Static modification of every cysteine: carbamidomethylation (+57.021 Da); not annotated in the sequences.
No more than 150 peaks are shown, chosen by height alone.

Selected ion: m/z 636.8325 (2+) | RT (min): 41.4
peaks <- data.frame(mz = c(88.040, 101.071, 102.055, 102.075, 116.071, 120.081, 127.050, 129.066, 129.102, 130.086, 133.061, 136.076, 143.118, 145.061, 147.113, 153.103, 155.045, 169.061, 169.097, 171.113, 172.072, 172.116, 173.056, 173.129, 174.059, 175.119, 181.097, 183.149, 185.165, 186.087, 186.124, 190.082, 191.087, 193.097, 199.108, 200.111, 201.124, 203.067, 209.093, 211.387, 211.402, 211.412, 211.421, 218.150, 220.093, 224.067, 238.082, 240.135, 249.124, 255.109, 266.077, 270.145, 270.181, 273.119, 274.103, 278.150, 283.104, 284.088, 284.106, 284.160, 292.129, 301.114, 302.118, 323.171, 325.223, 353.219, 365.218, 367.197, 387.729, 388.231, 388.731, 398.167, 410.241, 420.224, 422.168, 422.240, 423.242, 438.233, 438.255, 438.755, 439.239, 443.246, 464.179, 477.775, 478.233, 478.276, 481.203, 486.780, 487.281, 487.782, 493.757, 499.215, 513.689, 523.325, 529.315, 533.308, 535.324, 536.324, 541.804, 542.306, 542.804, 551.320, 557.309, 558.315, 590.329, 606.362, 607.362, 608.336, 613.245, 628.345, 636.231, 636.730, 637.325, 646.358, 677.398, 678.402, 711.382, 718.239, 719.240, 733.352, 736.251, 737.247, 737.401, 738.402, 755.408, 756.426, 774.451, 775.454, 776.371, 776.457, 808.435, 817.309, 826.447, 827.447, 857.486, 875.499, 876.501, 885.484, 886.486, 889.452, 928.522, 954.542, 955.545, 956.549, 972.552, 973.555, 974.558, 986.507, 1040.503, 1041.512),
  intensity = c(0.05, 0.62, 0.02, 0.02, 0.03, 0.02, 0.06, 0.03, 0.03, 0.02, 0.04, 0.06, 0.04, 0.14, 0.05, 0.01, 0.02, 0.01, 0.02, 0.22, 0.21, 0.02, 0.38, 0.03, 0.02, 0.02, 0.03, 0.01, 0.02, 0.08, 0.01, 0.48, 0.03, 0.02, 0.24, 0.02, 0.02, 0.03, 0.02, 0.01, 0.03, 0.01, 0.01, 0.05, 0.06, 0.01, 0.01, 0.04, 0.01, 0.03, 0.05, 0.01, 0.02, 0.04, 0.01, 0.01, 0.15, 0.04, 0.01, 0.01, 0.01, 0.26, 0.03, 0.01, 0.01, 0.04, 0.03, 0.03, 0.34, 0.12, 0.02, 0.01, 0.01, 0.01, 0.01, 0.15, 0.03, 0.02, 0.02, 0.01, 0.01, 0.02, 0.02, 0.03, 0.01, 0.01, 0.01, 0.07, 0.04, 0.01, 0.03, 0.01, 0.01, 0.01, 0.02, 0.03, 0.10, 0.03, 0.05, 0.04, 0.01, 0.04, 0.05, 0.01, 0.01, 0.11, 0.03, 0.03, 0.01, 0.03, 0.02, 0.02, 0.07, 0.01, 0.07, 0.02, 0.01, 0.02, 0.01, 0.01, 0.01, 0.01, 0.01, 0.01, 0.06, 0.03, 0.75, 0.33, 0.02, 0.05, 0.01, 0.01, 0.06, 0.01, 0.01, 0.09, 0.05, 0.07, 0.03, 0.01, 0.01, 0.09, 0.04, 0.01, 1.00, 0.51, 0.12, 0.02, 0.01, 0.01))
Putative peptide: DGQPTPAALGFAK [confident, 99%]
Monoisotopic mass: 1271.6510 Da; Share of listed intensity explained: 77%; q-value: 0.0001; Source protein: Glycine--tRNA ligase beta subunit (glyS, Q55690); Residues: 83-95; Organism: Synechocystis sp.; Neutral mass: 1271.650 Da; Stretches of unproven order: D1-G2
Matched peaks: 88.040 -> a1, 101.071 -> Imm-Q, 102.075 -> Imm-Q isotope, 120.081 -> Imm-F, 129.102 -> y1-H2O, 130.086 -> y1-NH3, 143.118 -> internal LG-CO, 145.061 -> a2, 147.113 -> y1, 155.045 -> b2-H2O, 169.097 -> internal PA, 171.113 -> internal LG, 172.116 -> internal LG isotope, 173.056 -> b2, 174.059 -> b2 isotope, 181.097 -> internal PT-H2O, 186.087 -> internal GQ, 199.108 -> internal PT, 200.111 -> internal PT isotope, 201.124 -> y2-NH3, 218.150 -> y2, 240.135 -> internal PAA, 270.145 -> internal TPA, 273.119 -> a3, 283.104 -> b3-H2O, 284.088 -> b3-NH3, 284.106 -> b3-H2O isotope, 301.114 -> b3, 302.118 -> b3 isotope, 353.219 -> internal PAAL, 365.218 -> y3, 367.197 -> internal PTPA, 387.729 -> y8 2+, 388.231 -> y8 2+ isotope, 388.731 -> y8 2+ 2nd isotope, 398.167 -> b4, 410.241 -> internal PAALG, 422.240 -> y4, 423.242 -> y4 isotope, 438.233 -> internal PTPAA, 438.255 -> y9 2+, 438.755 -> y9 2+ isotope, 477.775 -> y10-H2O 2+, 478.276 -> y10-H2O 2+ isotope, 481.203 -> b5-H2O, 486.780 -> y10 2+, 487.281 -> y10 2+ isotope, 487.782 -> y10 2+ 2nd isotope, 499.215 -> b5, 535.324 -> y5, 536.324 -> y5 isotope, 541.804 -> y11-H2O 2+, 542.306 -> y11-H2O 2+ isotope, 542.804 -> y11-H2O 2+ 2nd isotope, 551.320 -> internal PTPAAL, 557.309 -> internal PAALGF, 558.315 -> internal PAALGF isotope, 606.362 -> y6, 607.362 -> y6 isotope, 677.398 -> y7, 678.402 -> y7 isotope, 774.451 -> y8, 775.454 -> y8 isotope, 776.457 -> y8 2nd isotope, 857.486 -> y9-H2O, 875.499 -> y9, 876.501 -> y9 isotope, 954.542 -> y10-H2O, 955.545 -> y10-H2O isotope, 956.549 -> y10-H2O 2nd isotope, 972.552 -> y10, 973.555 -> y10 isotope, 974.558 -> y10 2nd isotope

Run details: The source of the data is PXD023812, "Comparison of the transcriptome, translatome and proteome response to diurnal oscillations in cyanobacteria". The biological source of the sample is Synechocystis sp. PCC 6803 substr. GT-I. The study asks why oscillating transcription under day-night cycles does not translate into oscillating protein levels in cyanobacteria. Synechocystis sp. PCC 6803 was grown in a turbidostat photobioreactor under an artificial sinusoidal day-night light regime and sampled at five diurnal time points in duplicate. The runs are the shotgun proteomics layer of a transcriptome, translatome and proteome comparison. Experimental condition: strain: PCC 6803 substrain GT-I; material: cells; medium: BG-11; setting: turbidostat photobioreactor, artificial day-night light regime, 7% CO2. Enzymatic digestion was performed using trypsin. Spectra were recorded on Q Exactive HF using HCD fragmentation.